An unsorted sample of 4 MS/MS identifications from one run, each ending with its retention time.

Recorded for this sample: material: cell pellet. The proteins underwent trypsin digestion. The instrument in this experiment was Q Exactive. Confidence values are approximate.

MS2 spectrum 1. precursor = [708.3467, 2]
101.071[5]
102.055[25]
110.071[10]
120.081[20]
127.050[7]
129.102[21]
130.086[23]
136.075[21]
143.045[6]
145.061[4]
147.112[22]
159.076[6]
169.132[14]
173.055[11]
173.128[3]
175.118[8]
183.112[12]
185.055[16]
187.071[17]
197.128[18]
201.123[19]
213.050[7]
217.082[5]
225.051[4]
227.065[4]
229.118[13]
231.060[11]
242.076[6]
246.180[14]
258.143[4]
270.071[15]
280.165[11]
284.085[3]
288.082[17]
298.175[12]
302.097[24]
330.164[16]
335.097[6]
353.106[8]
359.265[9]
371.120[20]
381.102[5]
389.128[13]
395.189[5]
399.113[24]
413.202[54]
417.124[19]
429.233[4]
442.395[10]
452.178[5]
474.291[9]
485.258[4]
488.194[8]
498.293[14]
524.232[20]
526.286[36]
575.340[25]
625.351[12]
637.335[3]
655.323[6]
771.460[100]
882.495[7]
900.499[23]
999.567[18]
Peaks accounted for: 147.112: y1, 246.180: y2, 359.265: y3, 474.291: y4, 575.340: y5, 771.460: y7, 900.499: y8, 999.567: y9, 231.060: b2, 288.082: b3, 417.124: b4, 129.102: y1-H2O, 130.086: y1-NH3, 882.495: y8-H2O, 213.050: b2-H2O, 270.071: b3-H2O, 399.113: b4-H2O, 389.128: a4, 280.165: internal PVT-H2O, 284.085: internal N(deam)GE-H2O, 298.175: internal PVT, 302.097: internal N(deam)GE, 330.164: internal TDL, 413.202: internal PVTD, 429.233: internal VTDL, 526.286: internal PVTDL, 625.351: internal PVTDLV, 102.055: E immonium
Peptide call: DN(deam)GEVEPVTDLVK (confident)
tR = 55.9 min

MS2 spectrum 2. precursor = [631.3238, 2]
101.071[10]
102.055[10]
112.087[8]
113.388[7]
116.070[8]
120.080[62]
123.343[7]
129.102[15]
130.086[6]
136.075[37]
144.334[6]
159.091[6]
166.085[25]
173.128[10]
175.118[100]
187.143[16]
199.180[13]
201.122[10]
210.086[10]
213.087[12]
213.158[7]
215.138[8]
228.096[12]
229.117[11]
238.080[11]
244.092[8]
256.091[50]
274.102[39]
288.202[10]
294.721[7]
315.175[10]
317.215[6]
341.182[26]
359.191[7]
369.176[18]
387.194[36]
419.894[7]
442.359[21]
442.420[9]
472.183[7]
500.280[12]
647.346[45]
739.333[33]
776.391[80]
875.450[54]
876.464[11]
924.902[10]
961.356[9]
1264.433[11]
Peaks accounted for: 175.118: y1, 500.280: y4, 647.346: y5, 776.391: y6, 274.102: b3, 875.450: b8, 315.175: y5-H2O(2+), 256.091: b3-H2O, 369.176: b4-H2O, 187.143: internal TL-CO, 201.122: internal VE-CO, 213.087: internal PD, 213.158: internal LV, 215.138: internal TL, 229.117: internal VE, 102.055: E immonium, 112.087: R-NH3 immonium, 120.080: F immonium
Peptide call: N(deam)GTLVEFIPDR (confident)
tR = 68.1 min

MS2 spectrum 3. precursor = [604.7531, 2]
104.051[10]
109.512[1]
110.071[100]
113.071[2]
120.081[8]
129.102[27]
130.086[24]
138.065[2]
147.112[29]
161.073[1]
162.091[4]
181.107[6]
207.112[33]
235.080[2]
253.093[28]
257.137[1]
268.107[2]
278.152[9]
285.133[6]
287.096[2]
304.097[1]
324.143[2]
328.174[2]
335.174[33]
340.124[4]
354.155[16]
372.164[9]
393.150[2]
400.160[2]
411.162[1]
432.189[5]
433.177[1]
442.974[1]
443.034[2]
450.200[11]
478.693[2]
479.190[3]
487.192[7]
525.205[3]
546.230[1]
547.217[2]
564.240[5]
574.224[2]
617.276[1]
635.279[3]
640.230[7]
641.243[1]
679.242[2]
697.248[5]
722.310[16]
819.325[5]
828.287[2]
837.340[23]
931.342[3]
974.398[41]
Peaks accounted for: 147.112: y1, 278.152: y2, 335.174: y3, 450.200: y4, 564.240: y5, 635.279: y6, 722.310: y7, 837.340: y8, 974.398: y9, 372.164: b3, 487.192: b4, 574.224: b5, 931.342: b9, 129.102: y1-H2O, 130.086: y1-NH3, 432.189: y4-H2O, 433.177: y4-NH3, 547.217: y5-NH3, 819.325: y8-H2O, 478.693: y9-H2O(2+), 479.190: y9-NH3(2+), 354.155: b3-H2O, 207.112: a2, 546.230: a5, 253.093: internal HD, 257.137: internal FH-CO, 285.133: internal FH, 287.096: internal NN(deam)G, 304.097: internal N(deam)GM, 340.124: internal HDS, 400.160: internal FHD, 411.162: internal HDSA, 104.051: M immonium, 110.071: H immonium, 120.081: F immonium
Peptide call: SFHDSANN(deam)GMK (confident)
tR = 22.0 min

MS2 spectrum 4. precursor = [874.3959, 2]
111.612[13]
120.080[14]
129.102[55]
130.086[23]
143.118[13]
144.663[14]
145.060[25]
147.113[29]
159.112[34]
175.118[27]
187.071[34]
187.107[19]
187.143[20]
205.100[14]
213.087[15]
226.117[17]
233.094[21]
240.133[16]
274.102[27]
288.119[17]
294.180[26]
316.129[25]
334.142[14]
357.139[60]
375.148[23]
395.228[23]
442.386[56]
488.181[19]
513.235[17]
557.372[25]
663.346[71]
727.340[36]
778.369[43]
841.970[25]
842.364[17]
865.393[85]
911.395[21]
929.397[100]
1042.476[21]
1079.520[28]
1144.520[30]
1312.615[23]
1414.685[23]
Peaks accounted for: 147.113: y1, 294.180: y2, 395.228: y3, 727.340: y7, 842.364: y8, 929.397: y9, 1042.476: y10, 187.107: b2, 129.102: y1-H2O, 130.086: y1-NH3, 663.346: y7-CH4SO, 778.369: y8-CH4SO, 911.395: y9-H2O, 513.235: y10-NH3(2+), 226.117: b3-H2O, 159.112: a2, 865.393: precursor-H2O(2+), 274.102: internal SGE, 288.119: internal GET, 316.129: internal TMT-H2O, 334.142: internal TMT, 375.148: internal SGET, 120.080: F immonium
Peptide call: VSGETMTISN(deam)GGAM(ox)TFK (confident)
tR = 45.7 min